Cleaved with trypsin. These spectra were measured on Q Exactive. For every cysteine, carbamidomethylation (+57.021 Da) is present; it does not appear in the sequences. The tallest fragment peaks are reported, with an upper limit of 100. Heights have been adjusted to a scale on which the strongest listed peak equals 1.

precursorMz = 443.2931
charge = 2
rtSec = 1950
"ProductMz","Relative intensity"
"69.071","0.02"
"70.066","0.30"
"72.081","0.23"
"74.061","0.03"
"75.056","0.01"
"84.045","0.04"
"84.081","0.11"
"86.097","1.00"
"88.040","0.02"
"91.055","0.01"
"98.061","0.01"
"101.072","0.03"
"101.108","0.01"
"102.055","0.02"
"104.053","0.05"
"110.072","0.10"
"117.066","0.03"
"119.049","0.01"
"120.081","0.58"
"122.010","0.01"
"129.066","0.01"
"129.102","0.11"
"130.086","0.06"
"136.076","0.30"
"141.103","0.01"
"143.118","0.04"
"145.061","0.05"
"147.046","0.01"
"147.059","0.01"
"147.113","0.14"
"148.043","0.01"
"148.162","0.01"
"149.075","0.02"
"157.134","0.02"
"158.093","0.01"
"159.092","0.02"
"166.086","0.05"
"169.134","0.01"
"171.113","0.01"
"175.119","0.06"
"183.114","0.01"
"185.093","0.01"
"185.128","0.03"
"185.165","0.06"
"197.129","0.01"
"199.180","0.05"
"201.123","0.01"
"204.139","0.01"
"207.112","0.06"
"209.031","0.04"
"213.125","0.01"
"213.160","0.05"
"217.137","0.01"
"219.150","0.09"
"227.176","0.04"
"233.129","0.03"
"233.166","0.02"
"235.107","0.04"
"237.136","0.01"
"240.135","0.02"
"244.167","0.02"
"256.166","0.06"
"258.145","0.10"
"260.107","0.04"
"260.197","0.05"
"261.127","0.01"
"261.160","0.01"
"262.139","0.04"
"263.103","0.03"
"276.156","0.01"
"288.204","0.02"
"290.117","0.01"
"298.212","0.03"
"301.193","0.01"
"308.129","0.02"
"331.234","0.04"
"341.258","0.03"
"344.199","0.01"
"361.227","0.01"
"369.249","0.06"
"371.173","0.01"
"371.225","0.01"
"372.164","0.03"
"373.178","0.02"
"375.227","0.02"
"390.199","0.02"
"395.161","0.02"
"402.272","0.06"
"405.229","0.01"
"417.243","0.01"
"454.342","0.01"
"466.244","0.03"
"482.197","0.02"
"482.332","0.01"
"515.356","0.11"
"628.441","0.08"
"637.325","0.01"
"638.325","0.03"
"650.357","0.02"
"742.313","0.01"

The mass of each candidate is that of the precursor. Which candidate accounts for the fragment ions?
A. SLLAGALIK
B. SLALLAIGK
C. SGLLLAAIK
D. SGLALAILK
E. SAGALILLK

Answer: C
Counting the matched b and y ions gives 3 for A, 2 for B, 9 for C, 5 for D and 2 for E.

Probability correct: 0.99
Assignments:
86.097 → imm L/I
147.113 → y1
515.356 → y5
84.081 → imm K-NH3
129.102 → y1-H2O
258.145 → b3
628.441 → y6
130.086 → y1-NH3
256.166 → int LAA
402.272 → y4
369.249 → int LLAA
260.197 → y2
145.061 → b2
331.234 → y3
298.212 → int LLA
117.066 → a2
240.135 → b3-H2O
371.225 → b4
101.108 → imm K